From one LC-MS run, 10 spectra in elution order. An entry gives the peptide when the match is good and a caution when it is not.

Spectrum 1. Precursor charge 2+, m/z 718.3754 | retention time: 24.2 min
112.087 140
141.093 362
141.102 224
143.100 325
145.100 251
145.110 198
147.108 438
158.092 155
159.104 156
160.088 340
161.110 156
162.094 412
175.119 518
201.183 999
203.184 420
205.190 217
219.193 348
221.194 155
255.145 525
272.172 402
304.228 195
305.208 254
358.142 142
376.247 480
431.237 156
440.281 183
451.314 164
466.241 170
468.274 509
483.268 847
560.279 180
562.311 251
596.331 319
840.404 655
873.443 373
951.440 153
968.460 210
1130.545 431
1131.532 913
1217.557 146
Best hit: (+304.21)-AADALEEQQR at M+1, probability 0.99
Modifications: an iTRAQ 8-plex tag on the N-terminus | Molecular formula: C52[13C]7H99N18[15N]O22 | Bond coverage: 5 of 9 | Species: Homo sapiens
Peak annotations:
175.119,y1
431.237,y3
560.279,y4
873.443,y7
376.247,b1
562.311,b3
158.092,y1-NH3
112.087,R-NH3 immonium

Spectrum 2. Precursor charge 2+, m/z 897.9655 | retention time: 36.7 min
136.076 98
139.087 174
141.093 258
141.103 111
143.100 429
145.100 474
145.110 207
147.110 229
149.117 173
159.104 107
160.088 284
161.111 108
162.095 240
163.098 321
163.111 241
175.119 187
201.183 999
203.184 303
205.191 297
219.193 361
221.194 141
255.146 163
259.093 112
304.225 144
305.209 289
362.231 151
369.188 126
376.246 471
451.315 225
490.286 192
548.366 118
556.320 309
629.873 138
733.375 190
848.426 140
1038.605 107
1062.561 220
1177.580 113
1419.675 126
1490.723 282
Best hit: (+304.21)-ANQDTIYEGIGGPR, probability 0.99
Modifications: an iTRAQ 8-plex tag on the N-terminus | Molecular formula: C70[13C]7H123N22[15N]O26 | Mass error: -2.8 ppm | Bond coverage: 7 of 13 | Species: Homo sapiens
Peak annotations:
175.119,y1
556.320,y6
848.426,y8
1062.561,y10
1177.580,y11
1419.675,y13
376.246,b1
490.286,b2
733.375,b4
255.146,y2-NH3
369.188,y4-NH3
136.076,Y immonium
305.209,tag ion

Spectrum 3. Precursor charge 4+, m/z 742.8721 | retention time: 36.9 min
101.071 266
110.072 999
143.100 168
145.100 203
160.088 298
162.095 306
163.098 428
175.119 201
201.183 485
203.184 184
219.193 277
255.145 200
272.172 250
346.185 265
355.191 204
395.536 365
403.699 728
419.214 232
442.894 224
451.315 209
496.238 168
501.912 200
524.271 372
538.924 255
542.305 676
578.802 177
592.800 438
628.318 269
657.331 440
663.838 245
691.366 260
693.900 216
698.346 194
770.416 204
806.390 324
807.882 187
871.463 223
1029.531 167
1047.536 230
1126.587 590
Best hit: (+304.21)-RDDDGALHAAC(+57.02)QVQPSATLDAAQPR at M+1, probability 0.99
Modifications: an iTRAQ 8-plex tag on the N-terminus and carbamidomethylation on C11 | Molecular formula: C115[13C]7H199N40[15N]O43S | Bond coverage: 16 of 24 | Species: Homo sapiens
Peak annotations:
175.119,y1
272.172,y2
542.305,y5
657.331,y6
770.416,y7
871.463,y8
1029.531,y10
1126.587,y11
691.366,b3
346.185,b3 2+
806.390,b4
403.699,b4 2+
1047.536,b7
524.271,b7 2+
592.800,b8 2+
395.536,b8 3+
628.318,b9 2+
419.214,b9 3+
663.838,b10 2+
442.894,b10 3+
496.238,b11 3+
807.882,b12 2+
538.924,b12 3+
255.145,y2-NH3
101.071,Q immonium
110.072,H immonium

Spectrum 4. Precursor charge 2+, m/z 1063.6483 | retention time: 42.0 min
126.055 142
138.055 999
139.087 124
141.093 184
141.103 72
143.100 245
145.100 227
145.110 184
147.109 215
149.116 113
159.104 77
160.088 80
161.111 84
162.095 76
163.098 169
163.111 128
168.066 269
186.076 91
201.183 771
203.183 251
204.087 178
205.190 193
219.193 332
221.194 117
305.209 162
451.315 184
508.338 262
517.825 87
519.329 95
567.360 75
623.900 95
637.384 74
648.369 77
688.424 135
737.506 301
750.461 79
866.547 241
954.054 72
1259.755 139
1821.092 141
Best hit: (+304.21)-K(+304.21)EPAVLELEGK(+304.21) at M+1, probability 0.99
Modifications: an iTRAQ 8-plex tag on the N-terminus, an iTRAQ 8-plex tag on K1 and an iTRAQ 8-plex tag on K11 | Molecular formula: C75[13C]21H165N22[15N]3O27 | Bond coverage: 8 of 10 | Species: Homo sapiens
Peak annotations:
451.315,y1
508.338,y2
637.384,y3
750.461,y4
1259.755,y9
737.506,b1
866.547,b2
567.360,b5 2+
623.900,b6 2+
688.424,b7 2+
305.209,tag ion

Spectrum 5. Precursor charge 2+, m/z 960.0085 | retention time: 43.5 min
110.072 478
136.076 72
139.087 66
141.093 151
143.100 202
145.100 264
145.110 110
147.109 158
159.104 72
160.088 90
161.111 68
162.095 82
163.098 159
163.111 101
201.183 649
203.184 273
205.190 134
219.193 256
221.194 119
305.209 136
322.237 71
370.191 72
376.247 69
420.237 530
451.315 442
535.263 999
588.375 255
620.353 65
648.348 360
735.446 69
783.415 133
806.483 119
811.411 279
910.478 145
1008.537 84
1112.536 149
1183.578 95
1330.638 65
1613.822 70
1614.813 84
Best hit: (+304.21)-DDLYVSDAFHK(+304.21) at M+1, probability 0.99
Modifications: an iTRAQ 8-plex tag on the N-terminus and an iTRAQ 8-plex tag on K11 | Molecular formula: C73[13C]14H132N20[15N]2O26 | Bond coverage: 9 of 10 | Species: Homo sapiens
Peak annotations:
451.315,y1
588.375,y2
735.446,y3
806.483,y4
1008.537,y6
420.237,b1
535.263,b2
648.348,b3
811.411,b4
910.478,b5
1112.536,b7
1183.578,b8
1330.638,b9
620.353,a3
783.415,a4
110.072,H immonium
136.076,Y immonium
305.209,tag ion

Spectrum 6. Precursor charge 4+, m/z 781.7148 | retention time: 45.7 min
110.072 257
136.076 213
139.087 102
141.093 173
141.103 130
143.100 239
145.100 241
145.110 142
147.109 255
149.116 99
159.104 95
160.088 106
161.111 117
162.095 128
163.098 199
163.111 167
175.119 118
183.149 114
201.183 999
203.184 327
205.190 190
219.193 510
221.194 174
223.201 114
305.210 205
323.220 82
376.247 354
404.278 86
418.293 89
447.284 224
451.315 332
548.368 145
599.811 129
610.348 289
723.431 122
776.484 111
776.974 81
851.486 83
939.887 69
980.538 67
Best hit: (+304.21)-AAYLQETGK(+304.21)PLDETLK(+304.21)K(+304.21) at M+2, probability 0.99
Modifications: an iTRAQ 8-plex tag on the N-terminus, an iTRAQ 8-plex tag on K9, an iTRAQ 8-plex tag on K16 and an iTRAQ 8-plex tag on K17 | Molecular formula: C113[13C]28H237N33[15N]4O40 | Bond coverage: 8 of 16 | Species: Homo sapiens
Peak annotations:
451.315,y1
776.484,y8 2+
376.247,b1
447.284,b2
610.348,b3
723.431,b4
851.486,b5
980.538,b6
136.076,Y immonium
305.210,tag ion

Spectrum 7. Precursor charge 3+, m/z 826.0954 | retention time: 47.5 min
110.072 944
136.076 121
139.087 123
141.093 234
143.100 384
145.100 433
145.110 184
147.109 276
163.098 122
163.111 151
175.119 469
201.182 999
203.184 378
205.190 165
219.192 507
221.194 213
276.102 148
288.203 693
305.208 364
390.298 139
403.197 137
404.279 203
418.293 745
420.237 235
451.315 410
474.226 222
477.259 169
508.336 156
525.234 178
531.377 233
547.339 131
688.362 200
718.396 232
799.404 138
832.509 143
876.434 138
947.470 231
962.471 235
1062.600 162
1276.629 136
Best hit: (+304.21)-LISVDTEHSNIYLQNGPDR at M+1, probability 0.90
Modifications: an iTRAQ 8-plex tag on the N-terminus | Molecular formula: C100[13C]7H171N30[15N]O36 | Bond coverage: 8 of 18 | Species: Homo sapiens
Peak annotations:
175.119,y1
799.404,y7
962.471,y8
1276.629,y11
418.293,b1
531.377,b2
832.509,b5
1062.600,b7
390.298,a1
110.072,H immonium
136.076,Y immonium

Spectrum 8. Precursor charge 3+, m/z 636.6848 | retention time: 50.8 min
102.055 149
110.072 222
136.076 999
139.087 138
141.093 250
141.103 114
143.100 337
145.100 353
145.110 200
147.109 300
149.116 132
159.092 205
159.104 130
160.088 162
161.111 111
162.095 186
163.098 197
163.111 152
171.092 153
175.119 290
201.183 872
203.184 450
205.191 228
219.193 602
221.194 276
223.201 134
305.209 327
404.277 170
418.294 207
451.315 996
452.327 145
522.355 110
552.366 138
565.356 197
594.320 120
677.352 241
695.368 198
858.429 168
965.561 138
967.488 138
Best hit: (+304.21)-SMATYLLEENK(+304.21) at M+1, probability 0.99
Modifications: an iTRAQ 8-plex tag on the N-terminus and an iTRAQ 8-plex tag on K11 | Molecular formula: C70[13C]14H139N19[15N]2O26S | Bond coverage: 5 of 10 | Species: Homo sapiens
Peak annotations:
451.315,y1
565.356,y2
594.320,b3
695.368,b4
858.429,b5
677.352,b4-H2O
102.055,E immonium
136.076,Y immonium
305.209,tag ion

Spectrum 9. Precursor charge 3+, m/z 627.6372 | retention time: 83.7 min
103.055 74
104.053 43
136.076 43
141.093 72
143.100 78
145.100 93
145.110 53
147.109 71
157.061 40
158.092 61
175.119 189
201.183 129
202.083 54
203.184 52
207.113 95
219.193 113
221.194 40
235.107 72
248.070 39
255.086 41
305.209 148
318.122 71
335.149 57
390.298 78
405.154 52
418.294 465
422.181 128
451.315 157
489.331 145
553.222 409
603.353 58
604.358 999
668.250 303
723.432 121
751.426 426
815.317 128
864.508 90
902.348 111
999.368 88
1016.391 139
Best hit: (+304.21)-IADFLNSFDMSC(+57.02)R at M+1, probability 0.99
Modifications: an iTRAQ 8-plex tag on the N-terminus and carbamidomethylation on C12 | Molecular formula: C74[13C]7H126N21[15N]O25S2 | Bond coverage: 12 of 12 | Species: Homo sapiens
Peak annotations:
175.119,y1
335.149,y2
422.181,y3
553.222,y4
668.250,y5
815.317,y6
902.348,y7
1016.391,y8
418.294,b1
489.331,b2
604.358,b3
751.426,b4
864.508,b5
158.092,y1-NH3
318.122,y2-NH3
405.154,y3-NH3
999.368,y8-NH3
390.298,a1
723.432,a4
202.083,int NS
207.113,int SF-CO
235.107,int SF
248.070,int SC(+57.02)
104.053,M immonium

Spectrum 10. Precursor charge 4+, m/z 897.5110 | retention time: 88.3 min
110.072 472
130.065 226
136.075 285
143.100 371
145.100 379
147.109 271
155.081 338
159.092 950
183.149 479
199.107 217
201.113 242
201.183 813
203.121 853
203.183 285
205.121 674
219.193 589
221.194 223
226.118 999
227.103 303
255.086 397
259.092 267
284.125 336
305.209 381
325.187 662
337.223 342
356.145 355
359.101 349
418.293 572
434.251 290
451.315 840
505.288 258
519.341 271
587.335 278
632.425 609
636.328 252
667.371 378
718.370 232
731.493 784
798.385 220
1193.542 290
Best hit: (+304.21)-LTLVC(+57.02)ESAPGPITMDLTGDLEALK(+304.21)K(+304.21) at M+2, probability 0.60
Peak annotations:
451.315,y1
418.293,b1
519.341,b2
632.425,b3
731.493,b4
305.209,tag ion

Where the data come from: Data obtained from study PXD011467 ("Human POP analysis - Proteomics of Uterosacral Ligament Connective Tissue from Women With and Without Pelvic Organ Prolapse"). Species of origin: Homo sapiens. Tissue ground in liquid nitrogen, extracted in SDS/DTT/Tris buffer at 95 °C with sonication, tryptic digestion, iTRAQ labelling, LC-MS/MS on a Q Exactive. Sample details: material: uterosacral ligament connective tissue. Proteins were digested with trypsin. Recorded on Q Exactive.